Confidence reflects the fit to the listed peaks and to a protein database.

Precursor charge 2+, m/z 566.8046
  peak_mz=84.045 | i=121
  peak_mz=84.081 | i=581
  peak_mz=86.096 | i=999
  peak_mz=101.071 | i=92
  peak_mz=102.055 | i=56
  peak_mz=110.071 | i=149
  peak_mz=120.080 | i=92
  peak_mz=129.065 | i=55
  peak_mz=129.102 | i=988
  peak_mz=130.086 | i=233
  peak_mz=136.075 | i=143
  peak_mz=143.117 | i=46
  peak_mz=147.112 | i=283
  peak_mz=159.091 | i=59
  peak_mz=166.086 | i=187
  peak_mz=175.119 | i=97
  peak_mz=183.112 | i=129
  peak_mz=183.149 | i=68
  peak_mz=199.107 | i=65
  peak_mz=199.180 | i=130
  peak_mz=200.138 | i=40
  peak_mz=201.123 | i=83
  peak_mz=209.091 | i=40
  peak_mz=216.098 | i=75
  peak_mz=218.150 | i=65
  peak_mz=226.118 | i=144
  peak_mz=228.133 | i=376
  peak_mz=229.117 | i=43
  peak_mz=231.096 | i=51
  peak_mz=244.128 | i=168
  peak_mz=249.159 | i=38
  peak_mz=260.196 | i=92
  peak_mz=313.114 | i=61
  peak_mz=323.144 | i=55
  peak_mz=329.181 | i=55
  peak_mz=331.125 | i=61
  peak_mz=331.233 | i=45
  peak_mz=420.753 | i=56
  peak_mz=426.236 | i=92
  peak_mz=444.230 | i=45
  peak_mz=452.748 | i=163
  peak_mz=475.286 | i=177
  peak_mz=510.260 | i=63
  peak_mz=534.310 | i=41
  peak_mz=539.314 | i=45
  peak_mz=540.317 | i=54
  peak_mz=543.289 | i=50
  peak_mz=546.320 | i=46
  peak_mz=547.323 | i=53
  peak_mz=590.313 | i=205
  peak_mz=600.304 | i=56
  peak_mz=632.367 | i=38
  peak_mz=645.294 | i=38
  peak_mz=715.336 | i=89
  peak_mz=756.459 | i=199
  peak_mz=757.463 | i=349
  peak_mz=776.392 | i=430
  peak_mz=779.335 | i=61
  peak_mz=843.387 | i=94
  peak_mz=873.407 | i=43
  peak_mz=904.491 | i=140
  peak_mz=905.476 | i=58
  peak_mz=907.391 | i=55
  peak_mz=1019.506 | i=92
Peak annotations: 147.11 is y(1) +K, 260.20 is y(2) +I, 331.23 is y(3) +A, 475.29 is y(5) +GS, 590.31 is y(6) +D, 776.39 is y(7) +W, 904.49 is y(8) +K, 452.75 is y(8)++, 1019.51 is y(9) +D, 510.26 is y(9)++, 229.12 is b(2) +ID, 543.29 is b(4) +KW, 715.34 is b(6) +DG, 873.41 is b(8) +SA, 129.10 is y(1)-H2O, 130.09 is y(1)-NH3, 444.23 is y(8)-NH3++, 201.12 is a(2), 216.10 is int(GSA), 329.18 is int(GSAI), 331.13 is int(DGSA), 84.08 is imm. K-NH3, 86.10 is imm. L/I, 159.09 is imm. W
ID: IDKWDGSAIK
How sure: very high
Modifications: none
Mass error: +2.0 ppm
Bond coverage: 9 of 9
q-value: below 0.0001
Protein: Signal peptidase complex subunit 2 (MEDL_27263, A0A8S3RX54)
Location: 13-22
Protein's organism: Mytilus edulis
Observed mass: 1131.595 Da
Residues the ladder does not order: none

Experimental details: The analysed material came from Mytilus edulis. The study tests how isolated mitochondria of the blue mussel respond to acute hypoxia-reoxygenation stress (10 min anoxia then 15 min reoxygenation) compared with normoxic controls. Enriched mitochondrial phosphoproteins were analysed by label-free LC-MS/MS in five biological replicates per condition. Digestive gland mitochondria; Pro-Q Diamond phosphoprotein enrichment; short SDS-PAGE, in-gel reduction, alkylation, trypsin digestion, StageTip cleanup; nano-LC reversed phase ESI-MS/MS on Q Exactive Plus, label-free. Protease: trypsin.